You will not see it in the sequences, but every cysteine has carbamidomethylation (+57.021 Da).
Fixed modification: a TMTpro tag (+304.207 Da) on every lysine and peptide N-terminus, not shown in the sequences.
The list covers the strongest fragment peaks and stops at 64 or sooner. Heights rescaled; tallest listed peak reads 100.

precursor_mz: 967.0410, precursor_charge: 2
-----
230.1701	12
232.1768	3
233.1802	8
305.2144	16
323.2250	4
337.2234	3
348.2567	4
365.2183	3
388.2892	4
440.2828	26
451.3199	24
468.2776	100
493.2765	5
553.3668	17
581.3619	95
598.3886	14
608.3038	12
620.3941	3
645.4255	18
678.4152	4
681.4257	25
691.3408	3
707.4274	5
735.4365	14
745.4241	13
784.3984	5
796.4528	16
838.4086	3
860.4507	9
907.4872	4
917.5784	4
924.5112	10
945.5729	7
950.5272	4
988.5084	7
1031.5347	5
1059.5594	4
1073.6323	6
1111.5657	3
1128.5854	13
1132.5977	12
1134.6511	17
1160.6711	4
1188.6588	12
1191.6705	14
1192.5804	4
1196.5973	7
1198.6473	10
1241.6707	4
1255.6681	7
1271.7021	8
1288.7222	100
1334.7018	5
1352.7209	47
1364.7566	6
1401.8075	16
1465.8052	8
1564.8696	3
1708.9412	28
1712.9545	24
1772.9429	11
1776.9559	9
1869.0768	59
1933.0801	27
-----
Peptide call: YLPGPLQDM[Oxidation]FK (0.99)
Calculated monoisotopic mass: 1932.0676 Da; Mass error: -0.1 ppm; Bond coverage: 9 of 10; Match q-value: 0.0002
Fragment annotation:
y1	451.3199
y2	598.3886
y3	745.4241
y4	860.4507
y5	988.5084
y7	1198.6473
y8	1255.6681
y9	1352.7209
y10	1465.8052
b1	468.2776
b2	581.3619
b3	678.4152
b4	735.4365
b6	945.5729
b7	1073.6323
b8	1188.6588
y3-CH4SO	681.4257
y4-CH4SO	796.4528
y5-CH4SO	924.5112
y7-CH4SO	1134.6511
y8-CH4SO	1191.6705
y9-CH4SO	1288.7222
y9-H2O	1334.7018
y10-CH4SO	1401.8075
b9-CH4SO	1271.7021
a1	440.2828
a2	553.3668
a6	917.5784
a8	1160.6711
parent	1933.0801
int LPGP	365.2183
int PGPLQ	493.2765
int PGPLQD	608.3038
cleaved tag	305.2144

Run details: The biological source of the sample is Rattus norvegicus. Conditions of this sample: material: hippocampus; time: aged (70 weeks old at start); tmt mix: ethanol gavage and water gavage rats; fraction: 12. Digest: trypsin. Recorded on Q Exactive HF.